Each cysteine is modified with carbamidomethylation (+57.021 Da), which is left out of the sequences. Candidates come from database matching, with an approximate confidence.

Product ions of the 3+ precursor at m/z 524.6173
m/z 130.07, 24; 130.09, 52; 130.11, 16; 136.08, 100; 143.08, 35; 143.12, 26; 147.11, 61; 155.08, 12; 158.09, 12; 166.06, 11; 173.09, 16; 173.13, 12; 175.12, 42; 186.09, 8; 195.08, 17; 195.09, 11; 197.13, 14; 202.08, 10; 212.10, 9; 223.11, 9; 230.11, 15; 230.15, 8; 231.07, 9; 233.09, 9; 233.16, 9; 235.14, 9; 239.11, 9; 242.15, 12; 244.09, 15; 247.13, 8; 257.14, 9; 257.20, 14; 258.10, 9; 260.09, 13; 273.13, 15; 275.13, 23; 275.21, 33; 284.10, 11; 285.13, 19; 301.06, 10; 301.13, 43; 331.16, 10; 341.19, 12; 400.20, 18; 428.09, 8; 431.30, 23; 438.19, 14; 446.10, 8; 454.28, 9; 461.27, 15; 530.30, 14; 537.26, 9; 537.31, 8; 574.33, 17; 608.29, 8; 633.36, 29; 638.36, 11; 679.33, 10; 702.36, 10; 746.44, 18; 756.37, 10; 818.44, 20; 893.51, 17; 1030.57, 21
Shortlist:
  AAVYHHFISDGVKK (confidence 99%)
Calculated monoisotopic mass: 1570.8256 Da
Precursor error: +2.8 ppm
Backbone bonds with an ion: 9 of 13
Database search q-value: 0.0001
Measured neutral mass: 1570.830 Da
Annotation:
m/z 130.07, 24 "?"; 130.09, 52 "y1-NH3"; 130.11, 16 "?"; 136.08, 100 "Imm-Y"; 143.08, 35 "b2"; 143.12, 26 "?"; 147.11, 61 "y1"; 155.08, 12 "?"; 158.09, 12 "?"; 166.06, 11 "?"; 173.09, 16 "?"; 173.13, 12 "?"; 175.12, 42 "?"; 186.09, 8 "?"; 195.08, 17 "?"; 195.09, 11 "?"; 197.13, 14 "?"; 202.08, 10 "?"; 212.10, 9 "?"; 223.11, 9 "?"; 230.11, 15 "?"; 230.15, 8 "?"; 231.07, 9 "?"; 233.09, 9 "?"; 233.16, 9 "?"; 235.14, 9 "?"; 239.11, 9 "?"; 242.15, 12 "b3"; 244.09, 15 "?"; 247.13, 8 "?"; 257.14, 9 "?"; 257.20, 14 "y2-H2O"; 258.10, 9 "?"; 260.09, 13 "internal-SDG"; 273.13, 15 "?"; 275.13, 23 "?"; 275.21, 33 "y2"; 284.10, 11 "?"; 285.13, 19 "?"; 301.06, 10 "?"; 301.13, 43 "?"; 331.16, 10 "b6-H2O++"; 341.19, 12 "?"; 400.20, 18 "internal-VYH"; 428.09, 8 "?"; 431.30, 23 "y4"; 438.19, 14 "internal-YHH"; 446.10, 8 "?"; 454.28, 9 "?"; 461.27, 15 "?"; 530.30, 14 "?"; 537.26, 9 "internal-VYHH"; 537.31, 8 "?"; 574.33, 17 "?"; 608.29, 8 "?"; 633.36, 29 "y6"; 638.36, 11 "?"; 679.33, 10 "b6"; 702.36, 10 "?"; 746.44, 18 "y7"; 756.37, 10 "?"; 818.44, 20 "?"; 893.51, 17 "y8"; 1030.57, 21 "y9"

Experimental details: Biological source: Equus caballus. The sample: material: synovial fluid; health: healthy; collection: post mortem, abattoir; extract: ProteoMiner low-abundance protein enrichment, on-bead tryptic digest. Proteins were cut into peptides with trypsin. Which instrument? Q Exactive.